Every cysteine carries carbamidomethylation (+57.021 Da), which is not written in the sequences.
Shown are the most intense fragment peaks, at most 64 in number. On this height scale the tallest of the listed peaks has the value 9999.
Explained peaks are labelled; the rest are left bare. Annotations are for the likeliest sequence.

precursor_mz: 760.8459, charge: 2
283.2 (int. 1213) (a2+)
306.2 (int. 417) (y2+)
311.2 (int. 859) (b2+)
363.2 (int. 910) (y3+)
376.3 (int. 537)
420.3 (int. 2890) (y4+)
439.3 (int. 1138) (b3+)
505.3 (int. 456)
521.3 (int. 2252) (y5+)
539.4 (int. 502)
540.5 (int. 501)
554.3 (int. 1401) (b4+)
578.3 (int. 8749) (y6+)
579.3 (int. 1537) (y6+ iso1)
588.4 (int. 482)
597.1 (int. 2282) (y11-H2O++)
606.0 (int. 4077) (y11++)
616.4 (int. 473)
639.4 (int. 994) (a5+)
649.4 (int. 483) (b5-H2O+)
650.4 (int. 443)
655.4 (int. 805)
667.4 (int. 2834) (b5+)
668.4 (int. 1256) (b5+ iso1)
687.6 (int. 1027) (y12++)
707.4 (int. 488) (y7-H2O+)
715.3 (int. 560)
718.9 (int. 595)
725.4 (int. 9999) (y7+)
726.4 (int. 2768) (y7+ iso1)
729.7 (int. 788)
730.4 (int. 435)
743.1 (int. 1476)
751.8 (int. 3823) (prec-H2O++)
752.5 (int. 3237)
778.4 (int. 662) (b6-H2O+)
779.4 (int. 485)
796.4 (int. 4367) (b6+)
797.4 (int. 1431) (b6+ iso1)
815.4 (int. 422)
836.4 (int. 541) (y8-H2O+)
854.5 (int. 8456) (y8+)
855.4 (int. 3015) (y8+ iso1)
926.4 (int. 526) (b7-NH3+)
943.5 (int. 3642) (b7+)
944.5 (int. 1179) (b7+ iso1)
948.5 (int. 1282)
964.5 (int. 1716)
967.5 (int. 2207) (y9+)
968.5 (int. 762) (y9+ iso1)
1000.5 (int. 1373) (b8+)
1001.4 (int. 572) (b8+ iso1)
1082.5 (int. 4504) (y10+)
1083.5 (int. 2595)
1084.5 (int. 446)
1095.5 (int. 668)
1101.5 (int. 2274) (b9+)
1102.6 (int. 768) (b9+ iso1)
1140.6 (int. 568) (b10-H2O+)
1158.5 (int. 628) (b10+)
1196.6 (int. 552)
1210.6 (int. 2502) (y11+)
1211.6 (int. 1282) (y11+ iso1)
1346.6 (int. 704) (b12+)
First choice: FYQDLEFGTGGMR (almost certain, 99%)
PTMs: none | Molecular formula: C68H97N17O21S | Calculated monoisotopic mass: 1519.6766 Da | Bonds covered: 12 of 12 | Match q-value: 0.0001 | Order taken from the database: none

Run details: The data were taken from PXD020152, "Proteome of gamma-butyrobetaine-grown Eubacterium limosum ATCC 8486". The sample originates from Eubacterium limosum. Recorded for this sample: strain: ATCC 8486; genome: CP019962.1; material: cells; treatment: gamma-butyrobetaine as growth substrate; dose: 50 mM; medium: defined anaerobic low salt medium. Cleaved with trypsin. MS instrument: Orbitrap Fusion. Expect fragment mass errors of up to 0.5 m/z.